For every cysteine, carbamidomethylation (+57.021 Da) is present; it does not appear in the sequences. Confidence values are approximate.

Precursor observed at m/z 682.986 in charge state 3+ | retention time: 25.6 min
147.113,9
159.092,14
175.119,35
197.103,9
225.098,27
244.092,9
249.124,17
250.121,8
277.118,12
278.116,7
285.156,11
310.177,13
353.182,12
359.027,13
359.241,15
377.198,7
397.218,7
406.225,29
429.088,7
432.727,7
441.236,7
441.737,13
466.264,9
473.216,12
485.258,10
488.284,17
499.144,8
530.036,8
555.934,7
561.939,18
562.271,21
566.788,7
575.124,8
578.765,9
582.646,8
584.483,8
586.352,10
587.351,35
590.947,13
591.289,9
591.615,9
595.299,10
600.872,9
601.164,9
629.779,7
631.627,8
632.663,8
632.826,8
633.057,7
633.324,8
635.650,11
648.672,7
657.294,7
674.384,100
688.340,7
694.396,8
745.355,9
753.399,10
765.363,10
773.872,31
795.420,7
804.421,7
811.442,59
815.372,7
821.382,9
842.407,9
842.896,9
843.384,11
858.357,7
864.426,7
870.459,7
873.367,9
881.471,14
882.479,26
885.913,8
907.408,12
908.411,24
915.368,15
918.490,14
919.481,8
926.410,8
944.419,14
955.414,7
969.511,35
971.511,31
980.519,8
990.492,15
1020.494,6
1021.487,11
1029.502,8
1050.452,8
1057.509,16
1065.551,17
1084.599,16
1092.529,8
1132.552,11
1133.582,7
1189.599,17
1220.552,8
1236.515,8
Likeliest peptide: FESHGGGWGYSAHSVEAIR (near certain)
Backbone bonds with an ion: 15 of 18
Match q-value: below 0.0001
From protein: E3 ubiquitin-protein ligase MYCBP2 (MYCBP2, O75592)
Species: Homo sapiens
Neutral mass: 2045.936 Da
Peak identities:
imm(W)	159.092
y1	175.119
SH-CO internal	197.103
SH internal	225.098
a2	249.124
b2	277.118
y3	359.241
y7-H2O^2	397.218
y7^2	406.225
y8^2	441.737
y9^2	485.258
y4	488.284
y16^3	561.939
y16^3+i	562.271
y10^2	566.788
y5	587.351
y17^3	590.947
y11^2	595.299
y6	674.384
y12^2	688.340
y14^2	745.355
y15-NH3^2	765.363
y15^2	773.872
y7	811.442
y16^2	842.407
b8	858.357
y8	882.479
y17^2	885.913
b9	915.368
y9	969.511
y11	1189.599
b12	1236.515

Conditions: The sample comes from Homo sapiens. Experimental condition: strain: HEK293T; material: cells; treatment: paclitaxel (mitotic arrest); time: mitosis; medium: DMEM with 10% fetal bovine serum; extract: anti-FLAG immunoprecipitation, in-gel digest. Proteins were subjected to digestion with trypsin. Run on Q Exactive HF, fragmented with HCD.